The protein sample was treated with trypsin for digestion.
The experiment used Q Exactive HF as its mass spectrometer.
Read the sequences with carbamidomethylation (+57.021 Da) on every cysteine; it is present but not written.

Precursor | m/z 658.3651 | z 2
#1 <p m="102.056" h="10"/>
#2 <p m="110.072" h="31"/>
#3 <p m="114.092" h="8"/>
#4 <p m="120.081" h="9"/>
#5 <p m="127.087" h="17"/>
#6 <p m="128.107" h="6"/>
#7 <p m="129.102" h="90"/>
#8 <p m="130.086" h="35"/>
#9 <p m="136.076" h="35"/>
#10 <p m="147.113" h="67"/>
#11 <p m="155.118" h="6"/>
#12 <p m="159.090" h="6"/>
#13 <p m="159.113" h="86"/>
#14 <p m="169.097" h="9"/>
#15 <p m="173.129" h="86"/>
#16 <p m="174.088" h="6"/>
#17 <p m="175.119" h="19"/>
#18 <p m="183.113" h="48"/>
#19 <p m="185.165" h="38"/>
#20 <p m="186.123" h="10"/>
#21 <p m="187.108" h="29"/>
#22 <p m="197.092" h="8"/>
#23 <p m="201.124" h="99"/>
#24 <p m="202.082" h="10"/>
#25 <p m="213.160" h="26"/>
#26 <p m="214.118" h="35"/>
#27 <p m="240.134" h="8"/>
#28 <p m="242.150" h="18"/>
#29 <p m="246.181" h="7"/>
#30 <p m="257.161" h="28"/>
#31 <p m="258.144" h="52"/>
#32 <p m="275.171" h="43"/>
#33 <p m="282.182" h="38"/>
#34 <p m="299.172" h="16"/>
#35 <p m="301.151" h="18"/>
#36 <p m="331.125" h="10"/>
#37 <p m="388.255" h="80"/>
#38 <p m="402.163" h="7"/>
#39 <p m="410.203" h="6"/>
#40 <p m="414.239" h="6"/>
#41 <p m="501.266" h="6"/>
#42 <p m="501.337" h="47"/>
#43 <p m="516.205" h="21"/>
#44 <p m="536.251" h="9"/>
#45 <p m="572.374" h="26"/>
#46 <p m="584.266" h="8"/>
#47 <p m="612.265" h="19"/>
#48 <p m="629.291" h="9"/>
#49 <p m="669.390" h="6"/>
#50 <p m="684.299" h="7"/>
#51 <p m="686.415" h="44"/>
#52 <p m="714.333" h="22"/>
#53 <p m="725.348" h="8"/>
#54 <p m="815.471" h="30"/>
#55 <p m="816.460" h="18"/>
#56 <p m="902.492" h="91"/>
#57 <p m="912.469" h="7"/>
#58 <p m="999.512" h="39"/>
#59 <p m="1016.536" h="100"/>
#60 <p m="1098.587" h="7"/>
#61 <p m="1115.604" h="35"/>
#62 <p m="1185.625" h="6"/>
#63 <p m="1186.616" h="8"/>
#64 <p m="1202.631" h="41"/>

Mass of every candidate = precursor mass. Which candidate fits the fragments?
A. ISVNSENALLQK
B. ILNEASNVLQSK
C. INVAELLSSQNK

A fits best.

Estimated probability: 99%
Peak labels: imm E at 102.056; y1-H2O at 129.102; y1-NH3 at 130.086; y1 at 147.113; internal SV-CO at 159.113; internal SV-H2O at 169.097; a2 at 173.129; internal NS-CO at 174.088; b2-H2O at 183.113; internal VN-CO at 186.123; internal SV at 187.108; b2 at 201.124; internal NS at 202.082; internal VN at 214.118; internal LQ at 242.150; y2-H2O at 257.161; y2-NH3 at 258.144; y2 at 275.171; b3-H2O at 282.182; internal NAL at 299.172; internal SVN at 301.151; internal NSE at 331.125; y3 at 388.255; internal SENA at 402.163; b4 at 414.239; b5 at 501.266; y4 at 501.337; y5 at 572.374; y6-NH3 at 669.390; y6 at 686.415; y7 at 815.471; y8 at 902.492; y9-NH3 at 999.512; y9 at 1016.536; y10-NH3 at 1098.587; y10 at 1115.604; y11-NH3 at 1185.625; y11 at 1202.631